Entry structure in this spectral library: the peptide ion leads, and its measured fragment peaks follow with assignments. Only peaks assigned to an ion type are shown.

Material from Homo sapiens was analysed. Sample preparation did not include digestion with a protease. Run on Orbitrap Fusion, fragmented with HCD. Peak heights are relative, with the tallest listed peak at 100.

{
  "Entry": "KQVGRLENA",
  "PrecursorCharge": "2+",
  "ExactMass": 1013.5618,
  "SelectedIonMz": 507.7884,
  "mzs": [84.044, 84.081, 86.096, 101.071, 101.107, 102.055, 112.087, 187.071, 204.098, 239.150, 240.134, 243.134, 257.161, 313.199, 356.229, 434.735, 441.258, 454.751, 463.264, 498.784, 499.276, 659.347, 741.391, 758.415, 811.477, 868.460, 869.448, 886.473],
  "intensities": [6, 100, 8, 5, 5, 2, 3, 3, 4, 7, 10, 2, 3, 3, 3, 4, 2, 2, 3, 2, 17, 22, 3, 60, 3, 5, 14, 55],
  "annotation": ["E-H2O immonium", "K-NH3 immonium", "L/I immonium", "Q immonium", "a1", "E immonium", "R-NH3 immonium", "y2-NH3", "y2", "b2-H2O", "b2-NH3", "internal LE", "b2", "internal VGR", "b3", "y8-H2O^2", "internal QVGR", "b8-NH3^2", "b8^2", "parent-H2O^2", "parent-NH3^2", "y6", "y7-NH3", "y7", "b7", "y8-H2O", "y8-NH3", "y8"]
}
Match probability: 99%

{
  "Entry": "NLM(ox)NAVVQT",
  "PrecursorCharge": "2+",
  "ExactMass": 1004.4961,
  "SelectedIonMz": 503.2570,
  "mzs": [84.044, 86.096, 101.071, 120.065, 200.139, 228.134, 230.114, 231.098, 248.124, 329.182, 347.193, 375.170, 494.251, 543.224, 560.249, 642.292, 659.318, 741.360, 758.386],
  "intensities": [31, 44, 36, 40, 24, 45, 44, 26, 35, 15, 19, 14, 91, 17, 49, 26, 100, 22, 38],
  "annotation": ["Q-NH3 immonium", "L/I immonium", "Q immonium", "y1", "a2", "b2", "y2-H2O", "y2-NH3", "y2", "y3-H2O", "y3", "b3", "parent-H2O^2", "b5-NH3", "b5", "b6-NH3", "b6", "b7-NH3", "b7"]
}
Match probability: 99%

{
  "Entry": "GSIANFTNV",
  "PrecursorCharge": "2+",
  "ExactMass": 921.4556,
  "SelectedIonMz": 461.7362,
  "mzs": [86.096, 87.055, 117.066, 118.086, 120.081, 127.050, 145.061, 157.134, 173.128, 185.129, 186.088, 201.123, 215.103, 216.098, 232.129, 234.124, 240.135, 249.124, 258.145, 262.119, 299.172, 316.151, 329.182, 333.156, 333.177, 345.156, 363.167, 425.214, 426.199, 443.225, 480.245, 573.267, 590.293, 594.288, 647.318, 648.300, 665.325, 673.330, 674.317, 691.341, 787.373, 788.359, 805.383],
  "intensities": [100, 12, 7, 23, 23, 3, 10, 6, 13, 7, 11, 6, 10, 6, 21, 6, 23, 3, 11, 7, 4, 4, 10, 3, 12, 6, 5, 4, 5, 9, 15, 7, 5, 8, 3, 3, 7, 3, 4, 3, 5, 7, 8],
  "annotation": ["L/I immonium", "N immonium", "a2", "y1", "F immonium", "b2-H2O", "b2", "internal IA-CO", "internal SI-CO", "internal IA", "internal AN", "internal SI", "y2-NH3", "internal TN", "y2", "internal NF-CO", "b3-H2O", "internal FT", "b3", "internal NF", "internal IAN", "y3-NH3", "b4", "internal ANF", "y3", "internal NFT-H2O", "internal NFT", "b5-H2O", "b5-NH3", "b5", "y4", "b6-NH3", "b6", "y5", "y6-H2O", "y6-NH3", "y6", "b7-H2O", "b7-NH3", "b7", "b8-H2O", "b8-NH3", "b8"]
}
Match probability: 99%

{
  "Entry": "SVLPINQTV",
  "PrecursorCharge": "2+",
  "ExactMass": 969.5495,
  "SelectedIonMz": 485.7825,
  "mzs": [84.044, 86.096, 87.055, 101.071, 118.086, 159.113, 183.149, 187.108, 211.144, 219.134, 243.109, 300.192, 325.188, 397.245, 453.246, 461.237, 476.777, 510.330, 554.294, 653.363, 654.353, 671.373, 752.431, 766.446, 784.457, 853.475],
  "intensities": [22, 100, 4, 10, 17, 55, 16, 51, 11, 12, 9, 24, 13, 6, 7, 6, 4, 5, 7, 13, 5, 41, 7, 5, 11, 11],
  "annotation": ["Q-NH3 immonium", "L/I immonium", "N immonium", "Q immonium", "y1", "a2", "internal LP-CO", "b2", "internal LP", "y2", "internal NQ", "b3", "internal PIN", "b4", "internal PINQ", "y4", "parent-H2O^2", "b5", "internal PINQT", "y6-H2O", "y6-NH3", "y6", "b7", "y7-H2O", "y7", "b8"]
}
Match probability: 99%